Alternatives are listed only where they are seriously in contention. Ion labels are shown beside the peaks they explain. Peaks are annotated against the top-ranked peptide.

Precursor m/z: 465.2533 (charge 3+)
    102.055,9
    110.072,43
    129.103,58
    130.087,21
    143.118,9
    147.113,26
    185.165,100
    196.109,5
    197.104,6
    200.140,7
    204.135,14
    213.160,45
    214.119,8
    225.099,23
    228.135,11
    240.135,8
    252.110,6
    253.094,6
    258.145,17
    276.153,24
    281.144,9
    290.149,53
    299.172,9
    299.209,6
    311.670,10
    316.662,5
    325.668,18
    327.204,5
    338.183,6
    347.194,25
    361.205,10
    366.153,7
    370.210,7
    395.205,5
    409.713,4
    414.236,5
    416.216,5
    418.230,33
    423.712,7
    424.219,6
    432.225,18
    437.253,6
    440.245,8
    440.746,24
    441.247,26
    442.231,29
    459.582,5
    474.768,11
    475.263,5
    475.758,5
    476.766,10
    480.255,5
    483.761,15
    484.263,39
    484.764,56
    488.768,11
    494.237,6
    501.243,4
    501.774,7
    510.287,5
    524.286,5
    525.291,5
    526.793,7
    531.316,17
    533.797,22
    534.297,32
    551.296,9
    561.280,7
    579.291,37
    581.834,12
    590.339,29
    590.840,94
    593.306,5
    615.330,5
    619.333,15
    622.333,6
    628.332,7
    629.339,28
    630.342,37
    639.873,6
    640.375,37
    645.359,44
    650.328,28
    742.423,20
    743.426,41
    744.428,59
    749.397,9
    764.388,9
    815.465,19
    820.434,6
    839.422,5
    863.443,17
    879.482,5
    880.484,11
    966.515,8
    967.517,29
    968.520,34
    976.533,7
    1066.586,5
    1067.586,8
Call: no peptide assigned

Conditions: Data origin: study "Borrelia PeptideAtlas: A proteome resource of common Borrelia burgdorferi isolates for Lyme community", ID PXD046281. Species: Borreliella burgdorferi. Recorded for this sample: run type: fraction series; strain: B31-5A4; extract: total proteome, high pH reversed-phase fractionation; fraction: fraction 1.